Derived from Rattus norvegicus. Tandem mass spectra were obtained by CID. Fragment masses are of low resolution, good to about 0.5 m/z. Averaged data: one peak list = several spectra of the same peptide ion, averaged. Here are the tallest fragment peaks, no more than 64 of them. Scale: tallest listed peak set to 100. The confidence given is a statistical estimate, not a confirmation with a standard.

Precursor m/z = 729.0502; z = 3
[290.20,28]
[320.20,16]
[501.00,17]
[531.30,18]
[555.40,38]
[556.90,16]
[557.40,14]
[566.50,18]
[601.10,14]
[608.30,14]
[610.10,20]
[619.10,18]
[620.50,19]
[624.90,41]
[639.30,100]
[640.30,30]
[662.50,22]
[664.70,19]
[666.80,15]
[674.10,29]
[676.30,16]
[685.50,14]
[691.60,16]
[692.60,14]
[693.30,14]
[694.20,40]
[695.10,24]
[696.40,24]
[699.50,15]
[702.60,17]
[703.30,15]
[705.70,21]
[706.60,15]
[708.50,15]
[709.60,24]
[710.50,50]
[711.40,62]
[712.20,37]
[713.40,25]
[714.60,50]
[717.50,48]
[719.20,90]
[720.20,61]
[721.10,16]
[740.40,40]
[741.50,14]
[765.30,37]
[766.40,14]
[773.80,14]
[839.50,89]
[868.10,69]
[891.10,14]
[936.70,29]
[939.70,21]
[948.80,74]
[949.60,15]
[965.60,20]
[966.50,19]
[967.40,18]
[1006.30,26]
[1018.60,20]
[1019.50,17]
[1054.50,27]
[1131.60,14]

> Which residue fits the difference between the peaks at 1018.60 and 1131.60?
The distance between the peaks is 113.00, which fits the residue mass of leucine or isoleucine (L/I), 113.08.

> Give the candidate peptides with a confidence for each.
LSLHGPGATLALSQVTPHDDR - high

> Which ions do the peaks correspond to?
290.20 y2+
320.20 y5++
501.00 b11-H2O++
557.40 b12-H2O++
566.50 b12++
601.10 b13-H2O++
610.10 b13++
624.90 y18+++
639.30 y5+
640.30 y5+ isotope
662.50 b7+ or y19+++
674.10 b14++
676.30 y12++
714.60 b15-H2O++
740.40 y6+
741.50 y6+ isotope
839.50 y7+ or y16++
868.10 y17++
891.10 b18++
936.70 y18++
939.70 b19-H2O++
948.80 b19++
1006.30 b20++
1018.60 b11+
1054.50 y9+
1131.60 b12+

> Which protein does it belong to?
Cell surface glycoprotein MUC18 (Mcam, Q9EPF2), residues 94 to 114.

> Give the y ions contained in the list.
y2, y5, y6, y9, y12, y17 and y18.

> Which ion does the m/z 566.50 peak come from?
The ion at m/z 566.50 is b12++, corresponding to the first 12 residues (LSLHGPGATLAL), charge 2+.